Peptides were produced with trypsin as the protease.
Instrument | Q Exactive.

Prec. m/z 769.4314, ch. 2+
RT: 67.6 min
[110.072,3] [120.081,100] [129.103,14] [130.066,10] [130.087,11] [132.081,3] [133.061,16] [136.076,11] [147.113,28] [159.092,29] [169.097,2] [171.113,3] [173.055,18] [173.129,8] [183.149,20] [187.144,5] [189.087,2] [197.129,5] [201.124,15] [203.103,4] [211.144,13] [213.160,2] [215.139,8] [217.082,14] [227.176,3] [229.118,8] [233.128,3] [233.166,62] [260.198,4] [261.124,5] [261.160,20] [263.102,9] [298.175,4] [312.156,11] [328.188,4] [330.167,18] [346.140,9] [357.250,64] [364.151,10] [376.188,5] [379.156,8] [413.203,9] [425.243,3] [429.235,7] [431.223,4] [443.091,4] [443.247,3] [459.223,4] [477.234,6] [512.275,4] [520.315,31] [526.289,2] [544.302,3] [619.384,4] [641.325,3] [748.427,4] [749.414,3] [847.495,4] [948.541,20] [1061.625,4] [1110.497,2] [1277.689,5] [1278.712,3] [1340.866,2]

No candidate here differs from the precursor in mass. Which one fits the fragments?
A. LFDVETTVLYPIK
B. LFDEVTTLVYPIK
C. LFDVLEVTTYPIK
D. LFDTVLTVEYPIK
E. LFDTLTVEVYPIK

E, peptide LFDTLTVEVYPIK.

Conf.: 99%
Assigned peaks:
Imm-F 120.08
y1-H2O 129.10
y1-NH3 130.09
Imm-Y 136.08
y1 147.11
int TV-CO 173.13
int PI-CO 183.15
int TL-CO 187.14
int DT-CO 189.09
int TL-H2O 197.13
int TV 201.12
int PI 211.14
int TL 215.14
int DT 217.08
int VE 229.12
int YP-CO 233.13
a2 233.17
y2 260.20
int YP 261.12
b2 261.16
int FD 263.10
int DTL-H2O 312.16
int VEV 328.19
int DTL 330.17
int FDT-H2O 346.14
y3 357.25
int FDT 364.15
b3 376.19
int TVEV 429.24
b4-H2O 459.22
b4 477.23
y4 520.32
y5 619.38
y6 748.43
y7 847.50
y8 948.54
y9 1061.63
y11 1277.69